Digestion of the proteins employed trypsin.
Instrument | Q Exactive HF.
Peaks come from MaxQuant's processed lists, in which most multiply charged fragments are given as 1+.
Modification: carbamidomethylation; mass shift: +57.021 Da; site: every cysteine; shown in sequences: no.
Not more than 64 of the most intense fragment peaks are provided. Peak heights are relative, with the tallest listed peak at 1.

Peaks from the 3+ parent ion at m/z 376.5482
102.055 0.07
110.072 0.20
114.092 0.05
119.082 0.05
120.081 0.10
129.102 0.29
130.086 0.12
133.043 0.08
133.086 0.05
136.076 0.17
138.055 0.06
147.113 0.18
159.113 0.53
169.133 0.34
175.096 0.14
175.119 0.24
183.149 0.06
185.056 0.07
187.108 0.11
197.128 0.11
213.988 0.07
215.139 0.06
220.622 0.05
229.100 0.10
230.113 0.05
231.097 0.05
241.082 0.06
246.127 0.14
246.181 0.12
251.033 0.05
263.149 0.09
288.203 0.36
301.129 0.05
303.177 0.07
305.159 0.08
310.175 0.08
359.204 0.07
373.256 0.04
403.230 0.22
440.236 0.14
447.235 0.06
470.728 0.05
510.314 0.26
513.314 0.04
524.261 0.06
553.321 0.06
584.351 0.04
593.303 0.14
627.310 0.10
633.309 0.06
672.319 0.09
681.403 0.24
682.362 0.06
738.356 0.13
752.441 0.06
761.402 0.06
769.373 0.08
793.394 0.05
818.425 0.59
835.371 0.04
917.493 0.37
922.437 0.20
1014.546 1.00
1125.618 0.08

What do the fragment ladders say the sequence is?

The precursor ion at m/z 376.5482 carries charge 3+, so its neutral mass is 1126.623 Da.

The y series is read from the C-terminus and starts from water plus a proton (19.018):
y1 147.113: +128.095 = K
y2 246.181: +99.068 = V
y? 633.309: +387.128 = an unresolved gap
y? 761.402: +128.093 = K
y? 818.425: +57.023 = G
y? 917.493: +99.068 = V
y? 1014.546: +97.053 = P
The gap from the last y ion to the whole peptide (MH+) is 113.08, which corresponds to L/I

From these steps alone: LPVGK[gap 387.128]VK. L stands for leucine or isoleucine, which have the same mass.

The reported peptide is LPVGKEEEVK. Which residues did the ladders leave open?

387.128: EEE, 387.128 by calculation
Total: 1126.623 Da calculated, 1126.623 Da from the precursor.

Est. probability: 99%
Peak assignments:
mz,ion
102.055,imm E
129.102,y1-H2O+
130.086,y1-NH3+
147.113,y1+
183.149,a2+
246.181,y2+
633.309,y5+
761.402,y6+
818.425,y7+
917.493,y8+
1014.546,y9+